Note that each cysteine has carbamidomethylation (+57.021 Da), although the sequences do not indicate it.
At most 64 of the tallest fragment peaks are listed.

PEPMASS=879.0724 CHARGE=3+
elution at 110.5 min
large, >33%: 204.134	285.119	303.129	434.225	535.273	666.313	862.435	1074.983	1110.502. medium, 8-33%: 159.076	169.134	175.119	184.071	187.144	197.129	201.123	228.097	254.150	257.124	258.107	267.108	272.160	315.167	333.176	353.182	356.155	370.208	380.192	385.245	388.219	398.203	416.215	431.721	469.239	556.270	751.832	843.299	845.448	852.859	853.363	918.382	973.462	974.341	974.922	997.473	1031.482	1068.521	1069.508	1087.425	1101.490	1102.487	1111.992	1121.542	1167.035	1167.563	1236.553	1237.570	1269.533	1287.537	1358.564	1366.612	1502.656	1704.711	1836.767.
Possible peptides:
1. GSGTIASLLMSDHEDMQPVMTTEGK: very strong
Calculated monoisotopic mass: 2634.1975 Da
Share of listed intensity explained: 72%
Source protein: C4-dicarboxylate transport transcriptional regulatory protein DctD (dctD-1, Q5LS76)
Observed mass: 2634.195 Da
Marked peaks: 204.134 = y2 +GK | 333.176 = y3 +E | 434.225 = y4 +T | 535.273 = y5 +T | 666.313 = y6 +M | 862.435 = y8 +PV | 431.721 = y8^2+ | 1121.542 = y10 +MQ | 1236.553 = y11 +D | 1502.656 = y13 +HE | 751.832 = y13^2+ | 1704.711 = y15 +SD | 852.859 = y15^2+ | 918.382 = y16^2+ +M | 974.922 = y17^2+ +L | 1031.482 = y18^2+ +L | 1074.983 = y19^2+ +S | 1110.502 = y20^2+ +A | 1167.035 = y21^2+ +I | 303.129 = b4 | 416.215 = b5 +I | 1101.490 = b21^2+ | 315.167 = y3-H2O | 973.462 = y9-NH3 | 1237.570 = y23-NH3^2+ | 184.071 = b3-H2O | 285.119 = b4-H2O | 398.203 = b5-H2O | 469.239 = b6-H2O | 556.270 = b7-H2O | 388.219 = a5 | 159.076 = internal GT | 169.134 = internal PV-CO | 197.129 = internal PV | 201.123 = internal SL | 254.150 = internal GTI-H2O | 267.108 = internal HE | 272.160 = internal GTI | 385.245 = internal IASL | 853.363 = y15^2+ M+1

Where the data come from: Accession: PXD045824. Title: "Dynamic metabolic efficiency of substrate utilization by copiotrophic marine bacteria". The study's record names Alteromonas macleodii and Ruegeria pomeroyi DSS-3. Sample details: strain: DSS-3; material: cells; medium: acetate. Proteolytic enzyme: trypsin. Data acquired on Orbitrap Fusion.